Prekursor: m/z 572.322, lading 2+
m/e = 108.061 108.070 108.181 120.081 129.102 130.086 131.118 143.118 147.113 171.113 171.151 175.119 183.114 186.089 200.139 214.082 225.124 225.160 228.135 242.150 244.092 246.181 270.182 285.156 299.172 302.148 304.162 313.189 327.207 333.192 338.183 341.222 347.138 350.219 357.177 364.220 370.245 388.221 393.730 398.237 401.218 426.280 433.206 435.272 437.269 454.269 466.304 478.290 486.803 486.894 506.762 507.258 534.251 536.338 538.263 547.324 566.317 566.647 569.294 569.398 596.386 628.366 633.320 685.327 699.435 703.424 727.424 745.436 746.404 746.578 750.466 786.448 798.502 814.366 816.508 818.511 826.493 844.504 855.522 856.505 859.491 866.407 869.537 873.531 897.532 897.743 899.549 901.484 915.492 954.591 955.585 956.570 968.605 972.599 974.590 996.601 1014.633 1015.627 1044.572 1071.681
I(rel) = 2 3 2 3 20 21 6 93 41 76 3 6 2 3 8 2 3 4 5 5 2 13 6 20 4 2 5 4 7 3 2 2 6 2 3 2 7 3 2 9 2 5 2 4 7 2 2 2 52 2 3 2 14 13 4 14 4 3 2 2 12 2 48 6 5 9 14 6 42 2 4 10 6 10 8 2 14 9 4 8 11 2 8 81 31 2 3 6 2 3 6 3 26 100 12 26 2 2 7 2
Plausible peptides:
- VANLIVTEER	confident
Modifications: none; Matched intensity: 31%; Protein: Uncharacterized protein (Amuc_2075, B2UPB3); Location: 84-93; Organism: Akkermansia muciniphila
Explained peaks:
y1	175.119
y2	304.162
y3	433.206
y4	534.251
y5	633.320
y6	746.404
y7	859.491
y9	1044.572
b2	171.113
b3	285.156
b4	398.237
a2	143.118
a4	370.245
int. ANL	299.172
Likely also present: AVVGLRPGFVK, 2+, precursor 571.86. Ions: y1 147.113, y2 246.181, b3 270.182, y5 547.324, b6 596.386, y6 703.424, b8 750.466, y7 816.508, y8 873.531, b9 897.532, y9 972.599, b10 996.601

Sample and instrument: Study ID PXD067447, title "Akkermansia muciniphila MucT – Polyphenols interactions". Sample from Akkermansia muciniphila ATCC BAA-835. Sample details: strain: MucT (ATCC BAA-835); material: cells; medium: basal medium; treatment: vehicle control; time: 12 h. For digestion, trypsin was used. These are HCD spectra acquired on Orbitrap Exploris 480.